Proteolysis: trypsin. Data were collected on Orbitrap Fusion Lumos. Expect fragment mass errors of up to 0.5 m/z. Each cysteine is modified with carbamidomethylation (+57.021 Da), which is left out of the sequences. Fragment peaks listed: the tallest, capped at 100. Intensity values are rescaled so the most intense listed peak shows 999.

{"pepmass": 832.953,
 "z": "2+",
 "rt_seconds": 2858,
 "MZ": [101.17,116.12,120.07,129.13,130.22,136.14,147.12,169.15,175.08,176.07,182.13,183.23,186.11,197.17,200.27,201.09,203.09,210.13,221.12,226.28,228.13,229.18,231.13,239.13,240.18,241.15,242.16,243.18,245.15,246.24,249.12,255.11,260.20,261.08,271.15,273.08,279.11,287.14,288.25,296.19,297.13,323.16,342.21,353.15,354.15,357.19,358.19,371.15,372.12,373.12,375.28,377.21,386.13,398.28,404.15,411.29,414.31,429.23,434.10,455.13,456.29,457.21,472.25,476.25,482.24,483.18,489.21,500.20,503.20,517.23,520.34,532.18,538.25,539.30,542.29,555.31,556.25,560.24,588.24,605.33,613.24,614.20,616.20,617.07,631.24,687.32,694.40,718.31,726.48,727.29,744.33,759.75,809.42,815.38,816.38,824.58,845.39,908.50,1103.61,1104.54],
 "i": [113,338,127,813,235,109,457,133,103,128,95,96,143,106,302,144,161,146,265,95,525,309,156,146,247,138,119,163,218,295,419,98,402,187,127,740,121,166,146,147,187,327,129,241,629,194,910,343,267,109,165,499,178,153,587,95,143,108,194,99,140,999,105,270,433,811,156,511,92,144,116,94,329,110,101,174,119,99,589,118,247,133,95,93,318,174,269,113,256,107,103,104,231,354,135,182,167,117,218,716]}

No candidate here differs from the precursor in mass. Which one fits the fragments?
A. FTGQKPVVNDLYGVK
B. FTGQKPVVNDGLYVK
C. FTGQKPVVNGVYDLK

FTGQKPVVNGVYDLK, option C. The number of matched b and y ions is 9 for A, 9 for B and 11 for C.

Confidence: 99%
Fragment matches: 129.13 [y1-18] | 136.14 [imm Y] | 147.12 [y1] | 221.12 [a2] | 231.13 [b2-18] | 243.18 [y2-17] | 249.12 [b2] | 260.20 [y2] | 357.19 [y3-18] | 375.28 [y3] | 434.10 [b4] | 538.25 [y4] | 539.30 [y4 M+1] | 694.40 [y6] | 1103.61 [y10]